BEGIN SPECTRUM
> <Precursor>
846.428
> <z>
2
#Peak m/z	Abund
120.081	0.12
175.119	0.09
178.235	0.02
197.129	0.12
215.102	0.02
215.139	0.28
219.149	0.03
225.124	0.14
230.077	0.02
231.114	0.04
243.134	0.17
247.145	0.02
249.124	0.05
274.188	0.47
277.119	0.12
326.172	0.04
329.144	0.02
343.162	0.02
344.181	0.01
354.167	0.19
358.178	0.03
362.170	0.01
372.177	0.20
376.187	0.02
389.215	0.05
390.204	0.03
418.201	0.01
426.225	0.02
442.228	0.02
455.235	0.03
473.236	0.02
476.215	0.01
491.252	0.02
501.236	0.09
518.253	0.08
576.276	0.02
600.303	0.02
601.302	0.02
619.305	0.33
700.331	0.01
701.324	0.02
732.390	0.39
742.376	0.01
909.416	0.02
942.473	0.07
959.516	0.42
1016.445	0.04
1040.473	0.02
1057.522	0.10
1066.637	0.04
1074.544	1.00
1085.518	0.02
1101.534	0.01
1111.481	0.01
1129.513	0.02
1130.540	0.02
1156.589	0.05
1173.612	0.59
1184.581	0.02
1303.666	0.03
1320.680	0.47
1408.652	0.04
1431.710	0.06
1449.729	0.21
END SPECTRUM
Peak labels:
175.119 → y1
274.188 → y2
389.215 → y3
518.253 → y4
619.305 → y5
732.390 → y6
959.516 → y8
1074.544 → y9
1173.612 → y10
1320.680 → y11
1449.729 → y12
243.134 → b2
372.177 → b3
1057.522 → y9-NH3
1431.710 → y12-H2O
225.124 → b2-H2O
354.167 → b3-H2O
501.236 → b4-H2O
600.303 → b5-H2O
1156.589 → b10-H2O
215.139 → a2
344.181 → a3
215.102 → int VD
219.149 → int FV-CO
230.077 → int DN
247.145 → int FV
249.124 → int EF-CO
277.119 → int EF
329.144 → int VDN
343.162 → int DNL
358.178 → int EFV-H2O
362.170 → int FVD
376.187 → int EFV
390.204 → int LEF
442.228 → int VDNL
476.215 → int FVDN
120.081 → Imm-F
Best candidate: ELEFVDNLITEDVR
Confidence: 0.99
Calculated monoisotopic mass: 1690.8414 Da
Protein: Protein farnesyltransferase/geranylgeranyltransferase type-1 subunit alpha (LOC113498340, A0A7E5W1G5)
Protein positions: 167-180
Order not fixed by the main ion series: E1-L2, N7-L8

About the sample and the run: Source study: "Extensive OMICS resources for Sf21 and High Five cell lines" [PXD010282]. The study's record names Spodoptera frugiperda and Trichoplusia ni. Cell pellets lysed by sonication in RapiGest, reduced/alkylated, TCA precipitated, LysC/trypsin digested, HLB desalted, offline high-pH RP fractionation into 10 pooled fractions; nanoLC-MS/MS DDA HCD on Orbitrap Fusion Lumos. Recorded for this sample: strain: High Five; material: cells; extract: tryptic peptides, high pH reversed-phase prefractionated; method: MaxQuant Andromeda peak list, HCD FTMS. Proteolysis was carried out with trypsin. The software merged each recognised isotope cluster into one peak at charge 1.